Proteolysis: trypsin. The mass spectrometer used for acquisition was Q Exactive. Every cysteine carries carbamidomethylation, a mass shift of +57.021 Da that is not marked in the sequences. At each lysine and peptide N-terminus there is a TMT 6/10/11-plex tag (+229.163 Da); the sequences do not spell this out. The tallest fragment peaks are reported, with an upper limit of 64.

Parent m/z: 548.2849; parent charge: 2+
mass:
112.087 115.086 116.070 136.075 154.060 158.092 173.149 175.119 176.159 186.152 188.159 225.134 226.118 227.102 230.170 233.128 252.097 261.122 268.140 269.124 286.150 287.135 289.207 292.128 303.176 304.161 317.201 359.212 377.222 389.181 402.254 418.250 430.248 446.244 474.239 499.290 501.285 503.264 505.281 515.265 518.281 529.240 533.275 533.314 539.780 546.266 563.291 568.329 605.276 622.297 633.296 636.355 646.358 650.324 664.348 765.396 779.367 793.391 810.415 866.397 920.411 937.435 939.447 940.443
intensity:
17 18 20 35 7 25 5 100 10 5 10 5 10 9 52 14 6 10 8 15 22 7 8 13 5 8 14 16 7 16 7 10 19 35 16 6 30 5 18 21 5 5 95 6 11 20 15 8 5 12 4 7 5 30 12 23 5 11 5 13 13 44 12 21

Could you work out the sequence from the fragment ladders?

With a charge of 2+, the precursor at m/z 548.2849 amounts to 1094.555 Da as a neutral molecule.

From the C-terminus, the y series, with water plus one proton (19.018) as its origin:
y1 175.119: +156.101 = R
y2 303.176: +128.057 = Q
y4 563.291: +260.115 = a gap consistent with L/I + M(+15.99), or P + Y
y5 650.324: +87.033 = S
y6 779.367: +129.043 = E
The last y ion falls 316.20 short of MH+, which corresponds to S with the terminal +229.16

The b-ion series, read from the N-terminus, with a start of 1.007 (one proton):
b1 317.201: +316.194 = S with the terminal +229.16
b2 446.244: +129.043 = E
b3 533.275: +87.031 = S
b5 793.391: +260.116 = a gap consistent with L/I + M(+15.99), or P + Y
Subtracting water and the last b ion from MH+: 284.16 = a gap consistent with Q + R

Partial sequence: SES[gap 260.116]QR.

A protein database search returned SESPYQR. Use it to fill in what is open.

260.116 = PY (calculated 260.116)
The whole peptide comes to 1094.556 Da, against 1094.555 measured.

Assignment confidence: 98%
Explained peaks:
immonium R-17	112.087
immonium Y	136.075
y(1)-17	158.092
y(1)	175.119
intact tag	230.170
int(PY-28)	233.128
int(PY)	261.122
y(2)-17	286.150
a(1)	289.207
int(YQ)	292.128
y(2)	303.176
b(1)	317.201
int(PYQ)	389.181
a(2)	418.250
b(2)	446.244
a(3)	505.281
b(3)-18	515.265
b(3)	533.275
y(4)-17	546.266
y(4)	563.291
y(5)-17	633.296
y(5)	650.324
a(5)	765.396
y(6)	779.367
b(5)	793.391